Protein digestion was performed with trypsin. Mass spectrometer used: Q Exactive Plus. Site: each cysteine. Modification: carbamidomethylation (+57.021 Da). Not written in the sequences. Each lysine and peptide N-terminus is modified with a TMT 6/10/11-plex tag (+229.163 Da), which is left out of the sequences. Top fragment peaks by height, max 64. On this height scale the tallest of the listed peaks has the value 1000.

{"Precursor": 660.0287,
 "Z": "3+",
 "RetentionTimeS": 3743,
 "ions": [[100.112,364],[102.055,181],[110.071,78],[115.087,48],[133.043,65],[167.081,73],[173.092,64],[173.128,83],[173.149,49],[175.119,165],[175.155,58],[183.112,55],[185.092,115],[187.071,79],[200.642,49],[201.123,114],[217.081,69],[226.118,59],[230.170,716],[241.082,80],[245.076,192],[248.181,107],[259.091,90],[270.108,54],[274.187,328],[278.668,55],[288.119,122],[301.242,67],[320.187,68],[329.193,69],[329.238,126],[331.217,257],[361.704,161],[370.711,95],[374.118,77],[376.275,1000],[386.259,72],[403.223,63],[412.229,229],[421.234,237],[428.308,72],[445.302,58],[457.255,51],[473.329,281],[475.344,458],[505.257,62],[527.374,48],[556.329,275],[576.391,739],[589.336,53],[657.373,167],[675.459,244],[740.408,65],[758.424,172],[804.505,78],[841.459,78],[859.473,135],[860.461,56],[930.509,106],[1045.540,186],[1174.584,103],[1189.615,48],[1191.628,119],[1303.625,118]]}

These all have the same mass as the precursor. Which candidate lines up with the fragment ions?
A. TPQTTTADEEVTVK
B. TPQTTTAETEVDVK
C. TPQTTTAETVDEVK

(A)
b and y ions matched: 14 for A, 8 for B and 8 for C.

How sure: firm
Peak labels: imm E = 102.06, int. TA = 173.09, int. VT-CO = 173.13, int. VT-H2O = 183.11, int. AD = 187.07, int. VT = 201.12, int. DE-CO = 217.08, int. PQ = 226.12, whole tag = 230.17, int. EE-H2O = 241.08, int. DE = 245.08, int. EE = 259.09, int. TAD-H2O = 270.11, int. TAD = 288.12, b1 = 331.22, int. DEE = 374.12, y1 = 376.28, y2 = 475.34, b3 = 556.33, y3 = 576.39, b4 = 657.37, y4 = 675.46, b5-H2O = 740.41, b5 = 758.42, y5 = 804.51, b6-H2O = 841.46, b6 = 859.47, b7 = 930.51, b8 = 1045.54, b9 = 1174.58, b10 = 1303.63